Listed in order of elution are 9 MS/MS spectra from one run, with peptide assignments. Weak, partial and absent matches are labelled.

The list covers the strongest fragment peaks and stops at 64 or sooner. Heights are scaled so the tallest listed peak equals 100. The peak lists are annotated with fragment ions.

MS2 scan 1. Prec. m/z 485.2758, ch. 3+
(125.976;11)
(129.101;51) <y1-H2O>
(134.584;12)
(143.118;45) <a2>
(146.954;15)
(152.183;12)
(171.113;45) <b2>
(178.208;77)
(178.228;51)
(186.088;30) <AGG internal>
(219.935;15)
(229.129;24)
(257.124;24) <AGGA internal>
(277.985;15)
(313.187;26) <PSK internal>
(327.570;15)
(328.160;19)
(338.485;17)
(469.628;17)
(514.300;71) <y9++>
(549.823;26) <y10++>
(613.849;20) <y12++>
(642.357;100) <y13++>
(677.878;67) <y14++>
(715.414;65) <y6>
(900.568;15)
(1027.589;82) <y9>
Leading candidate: VAGGAAPSKPASAK(gg)K (85%)

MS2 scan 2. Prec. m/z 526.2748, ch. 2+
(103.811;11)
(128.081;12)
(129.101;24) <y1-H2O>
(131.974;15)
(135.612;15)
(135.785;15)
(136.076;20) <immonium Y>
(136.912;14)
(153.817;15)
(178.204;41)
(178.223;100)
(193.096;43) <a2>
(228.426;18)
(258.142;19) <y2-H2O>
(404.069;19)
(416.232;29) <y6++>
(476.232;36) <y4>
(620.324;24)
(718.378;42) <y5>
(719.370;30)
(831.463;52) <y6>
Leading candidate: GYIK(gg)AEEK (90%)

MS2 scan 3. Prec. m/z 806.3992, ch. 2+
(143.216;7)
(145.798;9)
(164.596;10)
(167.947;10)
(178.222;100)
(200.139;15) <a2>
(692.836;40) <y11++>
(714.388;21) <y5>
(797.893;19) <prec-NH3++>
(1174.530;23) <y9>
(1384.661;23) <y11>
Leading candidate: QVPIC(cam)GDQPEAK(gg)R (90%)

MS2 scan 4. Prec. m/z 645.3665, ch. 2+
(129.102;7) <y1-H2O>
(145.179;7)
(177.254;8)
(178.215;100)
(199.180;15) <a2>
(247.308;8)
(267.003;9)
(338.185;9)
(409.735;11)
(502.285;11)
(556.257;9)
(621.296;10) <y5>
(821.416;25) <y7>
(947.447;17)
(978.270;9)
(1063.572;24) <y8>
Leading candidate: LIK(gg)SISVC(cam)QK (90%)

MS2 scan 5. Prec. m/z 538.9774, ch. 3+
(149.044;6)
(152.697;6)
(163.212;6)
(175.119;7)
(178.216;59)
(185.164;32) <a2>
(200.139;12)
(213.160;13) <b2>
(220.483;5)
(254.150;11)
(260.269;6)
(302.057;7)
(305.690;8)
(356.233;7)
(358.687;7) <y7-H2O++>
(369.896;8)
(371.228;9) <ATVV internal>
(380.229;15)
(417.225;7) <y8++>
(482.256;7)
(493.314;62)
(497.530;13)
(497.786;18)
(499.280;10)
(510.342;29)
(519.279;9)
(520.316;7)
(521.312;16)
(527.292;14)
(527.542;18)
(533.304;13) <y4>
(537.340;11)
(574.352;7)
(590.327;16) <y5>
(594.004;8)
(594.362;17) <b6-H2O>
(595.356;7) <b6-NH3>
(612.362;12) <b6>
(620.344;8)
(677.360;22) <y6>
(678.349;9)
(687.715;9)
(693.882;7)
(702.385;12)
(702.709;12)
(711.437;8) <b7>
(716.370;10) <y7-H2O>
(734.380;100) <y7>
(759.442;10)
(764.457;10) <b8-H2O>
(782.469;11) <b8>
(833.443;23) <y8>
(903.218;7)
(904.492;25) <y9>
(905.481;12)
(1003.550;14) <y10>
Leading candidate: VLQATVVAVGSGSK(gg)GK (98%)

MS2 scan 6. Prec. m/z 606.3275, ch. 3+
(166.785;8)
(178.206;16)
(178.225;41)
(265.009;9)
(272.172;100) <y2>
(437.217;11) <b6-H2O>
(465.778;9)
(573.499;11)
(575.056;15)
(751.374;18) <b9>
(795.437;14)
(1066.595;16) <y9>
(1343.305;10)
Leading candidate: VGGGPSPAQPAGK(gg)VLDPR (60%)

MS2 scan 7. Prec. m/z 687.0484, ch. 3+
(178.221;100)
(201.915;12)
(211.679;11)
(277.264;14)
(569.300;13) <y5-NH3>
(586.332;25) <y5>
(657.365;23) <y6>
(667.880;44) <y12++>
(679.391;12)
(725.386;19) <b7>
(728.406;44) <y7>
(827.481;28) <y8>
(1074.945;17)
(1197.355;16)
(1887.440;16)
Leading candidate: TPQSPTLPPAK(gg)VAAPNLSR (90%)

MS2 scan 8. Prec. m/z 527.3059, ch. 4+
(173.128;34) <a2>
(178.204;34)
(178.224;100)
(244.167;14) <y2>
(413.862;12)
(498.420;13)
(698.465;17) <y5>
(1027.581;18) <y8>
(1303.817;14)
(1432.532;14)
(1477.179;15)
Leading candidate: SIFKPFIFVDDVK(gg)LVPK (60%)

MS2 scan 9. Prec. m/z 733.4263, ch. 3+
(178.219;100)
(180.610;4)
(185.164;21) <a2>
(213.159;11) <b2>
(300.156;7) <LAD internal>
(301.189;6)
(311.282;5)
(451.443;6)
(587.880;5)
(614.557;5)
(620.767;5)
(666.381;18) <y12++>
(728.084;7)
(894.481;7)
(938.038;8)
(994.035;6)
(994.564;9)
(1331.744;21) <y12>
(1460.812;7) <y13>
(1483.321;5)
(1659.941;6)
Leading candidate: LVLADLLEPVK(gg)TSSSLATVK (45%); or LVLADLLEPVKTSSSLATVK(gg) (15%)
The site of the modification is ambiguous.

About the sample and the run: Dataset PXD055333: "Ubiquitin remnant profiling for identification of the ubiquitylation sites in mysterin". The origin of the sample is Homo sapiens. Sample details: strain: HEK293T; material: cells; genotype: mysterin wild type overexpression; extract: K-ε-GG ubiquitin remnant peptide enrichment. Proteins were proteolysed with trypsin. Which instrument and fragmentation? Orbitrap Fusion Lumos and HCD.